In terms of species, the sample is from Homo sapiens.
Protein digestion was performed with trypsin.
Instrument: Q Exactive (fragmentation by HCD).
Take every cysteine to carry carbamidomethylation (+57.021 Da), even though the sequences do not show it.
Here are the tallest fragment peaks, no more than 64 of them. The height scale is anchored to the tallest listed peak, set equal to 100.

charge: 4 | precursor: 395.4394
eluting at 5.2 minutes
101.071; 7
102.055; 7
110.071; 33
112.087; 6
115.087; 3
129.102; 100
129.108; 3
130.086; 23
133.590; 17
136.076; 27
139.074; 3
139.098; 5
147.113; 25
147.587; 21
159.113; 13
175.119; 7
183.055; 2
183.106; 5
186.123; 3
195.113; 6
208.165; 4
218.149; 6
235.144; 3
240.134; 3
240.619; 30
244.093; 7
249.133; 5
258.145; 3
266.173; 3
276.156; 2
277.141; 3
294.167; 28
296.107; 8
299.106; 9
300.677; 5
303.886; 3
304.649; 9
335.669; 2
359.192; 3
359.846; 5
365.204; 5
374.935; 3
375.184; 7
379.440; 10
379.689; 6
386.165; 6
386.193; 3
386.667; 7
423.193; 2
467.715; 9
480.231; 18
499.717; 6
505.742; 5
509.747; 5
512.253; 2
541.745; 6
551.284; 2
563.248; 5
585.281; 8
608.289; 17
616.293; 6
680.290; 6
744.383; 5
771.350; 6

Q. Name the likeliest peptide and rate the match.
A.
  RHADQYKEQM(ox)EK, 0.99

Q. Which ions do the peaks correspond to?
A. 147.11 (y1); 276.16 (y2); 423.19 (y3); 680.29 (y5); 294.17 (b2); 147.59 (b2 2+); 365.20 (b3); 183.11 (b3 2+); 480.23 (b4); 240.62 (b4 2+); 608.29 (b5); 304.65 (b5 2+); 771.35 (b6); 129.10 (y1-H2O); 130.09 (y1-NH3); 258.15 (y2-H2O); 359.19 (y3-CH4SO); 616.29 (y5-CH4SO); 744.38 (y6-CH4SO); 541.75 (y8-NH3 2+); 277.14 (b2-NH3); 139.07 (b2-NH3 2+); 505.74 (b8-H2O 2+); 266.17 (a2); 379.44 (precursor-CH4SO 4+); 244.09 (DQ internal); 101.07 (imm(Q)); 102.06 (imm(E)); 110.07 (imm(H)); 112.09 (imm(R-NH3)); 136.08 (imm(Y)); 379.69 (precursor-CH4SO 4+ isotope)

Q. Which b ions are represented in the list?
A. b2, b3, b4, b5 and b6.

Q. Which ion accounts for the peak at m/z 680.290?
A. m/z 680.290 corresponds to y5, i.e. the last 5 residues (EQMEK), charge 1+.